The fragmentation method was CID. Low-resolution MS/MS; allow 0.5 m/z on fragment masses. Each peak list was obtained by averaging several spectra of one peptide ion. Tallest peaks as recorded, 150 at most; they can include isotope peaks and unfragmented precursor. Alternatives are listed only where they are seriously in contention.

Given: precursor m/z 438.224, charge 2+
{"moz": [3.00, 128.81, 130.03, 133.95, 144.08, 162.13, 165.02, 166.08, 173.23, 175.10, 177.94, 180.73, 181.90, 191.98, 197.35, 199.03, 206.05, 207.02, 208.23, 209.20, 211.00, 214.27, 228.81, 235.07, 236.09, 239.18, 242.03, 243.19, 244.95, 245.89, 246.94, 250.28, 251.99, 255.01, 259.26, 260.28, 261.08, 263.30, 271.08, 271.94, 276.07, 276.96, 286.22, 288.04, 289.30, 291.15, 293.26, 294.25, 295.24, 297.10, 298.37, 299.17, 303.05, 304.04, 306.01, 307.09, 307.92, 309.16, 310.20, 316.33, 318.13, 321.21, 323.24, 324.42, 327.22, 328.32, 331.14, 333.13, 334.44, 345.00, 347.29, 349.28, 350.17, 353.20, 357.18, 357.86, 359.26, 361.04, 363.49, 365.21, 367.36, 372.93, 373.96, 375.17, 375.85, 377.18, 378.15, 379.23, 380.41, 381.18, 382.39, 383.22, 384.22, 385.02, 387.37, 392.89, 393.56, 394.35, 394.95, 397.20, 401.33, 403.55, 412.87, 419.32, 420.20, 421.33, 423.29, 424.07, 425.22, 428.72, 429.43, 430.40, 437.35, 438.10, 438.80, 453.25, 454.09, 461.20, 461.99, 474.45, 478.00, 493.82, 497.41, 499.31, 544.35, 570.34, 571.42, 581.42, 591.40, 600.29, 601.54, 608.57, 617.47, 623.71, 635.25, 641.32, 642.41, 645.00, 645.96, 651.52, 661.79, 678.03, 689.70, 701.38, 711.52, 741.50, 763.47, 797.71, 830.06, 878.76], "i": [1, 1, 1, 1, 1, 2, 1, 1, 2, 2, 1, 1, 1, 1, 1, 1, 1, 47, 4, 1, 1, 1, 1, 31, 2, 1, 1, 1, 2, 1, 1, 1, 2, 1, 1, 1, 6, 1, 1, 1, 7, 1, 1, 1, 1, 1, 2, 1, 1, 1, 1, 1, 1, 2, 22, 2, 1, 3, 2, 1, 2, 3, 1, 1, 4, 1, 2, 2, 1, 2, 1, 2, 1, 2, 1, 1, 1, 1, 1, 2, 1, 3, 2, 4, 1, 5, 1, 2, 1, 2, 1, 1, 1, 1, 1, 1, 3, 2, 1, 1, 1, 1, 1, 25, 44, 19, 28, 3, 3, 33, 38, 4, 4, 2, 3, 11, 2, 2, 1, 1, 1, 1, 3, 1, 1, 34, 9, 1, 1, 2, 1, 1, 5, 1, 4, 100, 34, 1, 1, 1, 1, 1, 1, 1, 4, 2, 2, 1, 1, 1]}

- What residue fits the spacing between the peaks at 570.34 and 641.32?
  The difference is 70.98, which corresponds to alanine (A), residue mass 71.04.

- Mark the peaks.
  175.10 = y1 | 276.07 = y2 | 423.29 = y3 | 570.34 = y4 | 641.32 = y5 | 321.21 = y5^2+ | 235.07 = b2 | 306.01 = b3 | 453.25 = b4 | 600.29 = b5 | 207.02 = a2 | 429.43 = precursor-H2O^2+ | 454.09 = b4 isotope | 571.42 = y4 isotope | 642.41 = y5 isotope

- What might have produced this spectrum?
  SFAFFTR
P(correct): 99%

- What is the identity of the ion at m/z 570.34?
  Identity of m/z 570.34: y4 - the last 4 residues (FFTR), charge 1+.

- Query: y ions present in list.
  y1, y2, y3, y4 and y5.

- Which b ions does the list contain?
  b2, b3, b4 and b5.